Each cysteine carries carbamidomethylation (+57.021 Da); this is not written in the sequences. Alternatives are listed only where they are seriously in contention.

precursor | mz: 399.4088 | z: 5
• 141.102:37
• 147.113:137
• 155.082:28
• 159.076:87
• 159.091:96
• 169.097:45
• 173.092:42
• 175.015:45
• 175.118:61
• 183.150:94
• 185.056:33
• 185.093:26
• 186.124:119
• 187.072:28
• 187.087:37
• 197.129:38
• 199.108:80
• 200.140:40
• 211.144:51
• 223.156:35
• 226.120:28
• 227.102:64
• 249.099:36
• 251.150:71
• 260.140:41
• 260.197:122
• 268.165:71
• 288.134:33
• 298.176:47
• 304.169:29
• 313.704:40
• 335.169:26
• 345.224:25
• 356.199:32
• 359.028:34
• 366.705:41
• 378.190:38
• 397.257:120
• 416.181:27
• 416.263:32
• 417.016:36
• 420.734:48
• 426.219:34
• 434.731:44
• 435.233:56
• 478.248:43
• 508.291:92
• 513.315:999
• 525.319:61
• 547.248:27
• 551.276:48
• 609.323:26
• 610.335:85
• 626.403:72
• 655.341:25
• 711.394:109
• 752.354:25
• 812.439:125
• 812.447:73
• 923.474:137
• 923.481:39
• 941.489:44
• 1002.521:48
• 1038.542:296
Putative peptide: GKN[+0.9840]DNKPLSPETWQHLK [moderate, 80%]; GKNDN[+0.9840]KPLSPETWQHLK [very low, 15%]
The peaks do not settle the modification site.
Observed mass: 1992.008 Da
Identified fragments (best match): 147.113 -> y1; 159.091 -> W immonium; 169.097 -> b2-NH3; 186.124 -> b2; 260.197 -> y2; 298.176 -> int(PLS); 356.199 -> y5(2+); 378.190 -> b7(2+); 397.257 -> y3; 416.181 -> b4; 426.219 -> b8-NH3(2+); 434.731 -> b8(2+); 478.248 -> b9(2+); 508.291 -> y4-NH3; 525.319 -> y4; 711.394 -> y5; 812.439 -> y6; 923.474 -> y7-H2O; 941.489 -> y7; 1038.542 -> y8

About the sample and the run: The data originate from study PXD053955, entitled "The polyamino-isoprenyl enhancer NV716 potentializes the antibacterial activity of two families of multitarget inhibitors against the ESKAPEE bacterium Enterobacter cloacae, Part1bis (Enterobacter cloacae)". The sample was taken from Enterobacter cloacae. Experimental condition: strain: ATCC 23355; material: cell lysate; extract: streptavidin enrichment of click-labelled proteins. Digestion enzyme: trypsin. Mass spectrometer used: Q Exactive Plus. Fragment m/z values are singly charged equivalents where a charge could be assigned, and as recorded otherwise.